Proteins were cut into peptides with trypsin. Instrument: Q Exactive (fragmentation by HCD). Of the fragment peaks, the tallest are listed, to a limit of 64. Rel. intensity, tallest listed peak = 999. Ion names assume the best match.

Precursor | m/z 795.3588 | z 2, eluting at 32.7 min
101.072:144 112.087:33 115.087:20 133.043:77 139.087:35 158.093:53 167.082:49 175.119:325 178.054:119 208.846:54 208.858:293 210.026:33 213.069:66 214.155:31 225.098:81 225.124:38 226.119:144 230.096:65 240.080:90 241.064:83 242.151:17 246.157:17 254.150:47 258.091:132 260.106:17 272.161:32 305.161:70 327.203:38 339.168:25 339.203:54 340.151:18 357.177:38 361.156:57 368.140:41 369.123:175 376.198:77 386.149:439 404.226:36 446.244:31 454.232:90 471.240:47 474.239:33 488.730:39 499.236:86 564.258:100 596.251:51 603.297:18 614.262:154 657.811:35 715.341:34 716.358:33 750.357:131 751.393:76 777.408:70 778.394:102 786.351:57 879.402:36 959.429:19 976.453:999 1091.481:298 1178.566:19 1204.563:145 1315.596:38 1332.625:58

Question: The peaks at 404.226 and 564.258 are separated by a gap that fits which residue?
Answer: A residue mass of 160.031, that of cysteine (C) with carbamidomethylation, matches the observed gap of 160.032.

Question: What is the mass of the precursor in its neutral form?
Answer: In daltons, 1588.703, from (m/z − 1.00728) × 2.

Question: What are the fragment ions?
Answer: y1 +R = 175.119 | y2 +A = 246.157 | y4 +SA = 404.226 | y5 +C(cam) = 564.258 | y7 +SV = 750.357 | y8 +E = 879.402 | y9 +P = 976.453 | y9²⁺ = 488.730 | y10 +D = 1091.481 | y11 +L = 1204.563 | y12 +Q = 1332.625 | y13²⁺ +P = 715.341 | b2 +C(cam)P = 258.091 | b3 +Q = 386.149 | b4 +L = 499.236 | b5 +D = 614.262 | y1-NH3 = 158.093 | y9-NH3 = 959.429 | y12-NH3 = 1315.596 | y12-H2O²⁺ = 657.811 | b2-H2O = 240.080 | b3-H2O = 368.140 | b3-NH3 = 369.123 | b5-H2O = 596.251 | a1 = 133.043 | a2 = 230.096 | a4 = 471.240 | p-H2O²⁺ = 786.351 | internal-QL-CO = 214.155 | internal-PQ = 226.119 | internal-QL = 242.151 | internal-VC(cam) = 260.106 | internal-PQL = 339.203 | internal-QLD = 357.177 | internal-PQLD = 454.232 | imm Q = 101.072 | imm R-NH3 = 112.087

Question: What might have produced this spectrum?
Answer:
  C(cam)PQLDPESVC(cam)SAAR	near certain, 99%

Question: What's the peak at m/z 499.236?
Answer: The peak at m/z 499.236 comes from b4, that is, the first 4 residues (CPQL), charge 1+.

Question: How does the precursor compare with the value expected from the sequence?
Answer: Computed m/z 795.3560, giving +3.6 ppm error.